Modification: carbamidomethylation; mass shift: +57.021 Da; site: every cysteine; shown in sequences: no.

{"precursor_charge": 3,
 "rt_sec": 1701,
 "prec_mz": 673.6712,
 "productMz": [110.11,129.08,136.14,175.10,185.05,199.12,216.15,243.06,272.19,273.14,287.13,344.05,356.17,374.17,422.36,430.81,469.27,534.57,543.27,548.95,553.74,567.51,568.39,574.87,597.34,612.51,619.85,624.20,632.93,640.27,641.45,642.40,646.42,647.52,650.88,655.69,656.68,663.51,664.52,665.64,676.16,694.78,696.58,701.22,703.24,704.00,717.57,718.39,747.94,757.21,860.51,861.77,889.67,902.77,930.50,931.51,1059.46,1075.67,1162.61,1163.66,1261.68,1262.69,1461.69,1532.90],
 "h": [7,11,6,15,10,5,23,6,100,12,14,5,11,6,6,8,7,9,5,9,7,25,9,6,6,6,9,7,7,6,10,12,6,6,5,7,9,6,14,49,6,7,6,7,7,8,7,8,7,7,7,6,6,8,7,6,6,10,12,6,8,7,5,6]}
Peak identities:
175.10	y1
272.19	y2
717.57	y14²⁺
1532.90	y15
902.77	y18²⁺
216.15	b2
287.13	b3
374.17	b4
665.64	y13-NH3²⁺
199.12	b2-NH3
356.17	b4-H2O
469.27	b5-H2O
1059.46	b12-NH3
Candidate: SQASLVSSASASETPKTDPR
Match confidence: good
Theoretical neutral mass: 2017.9916 Da | Precursor error: +0.1 ppm | Explained intensity: 39% | Bond coverage: 7 of 19 | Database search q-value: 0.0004 | From protein: Uncharacterized protein (TGME49_227000, S8F125) | Taxon: Toxoplasma gondii | Observed mass: 2017.992 Da

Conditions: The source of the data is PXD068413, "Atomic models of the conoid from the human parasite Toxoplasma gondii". The sample originates from Toxoplasma gondii. Digestion: trypsin. Acquisition instrument: Orbitrap Eclipse. Expect fragment mass errors of up to 0.5 m/z.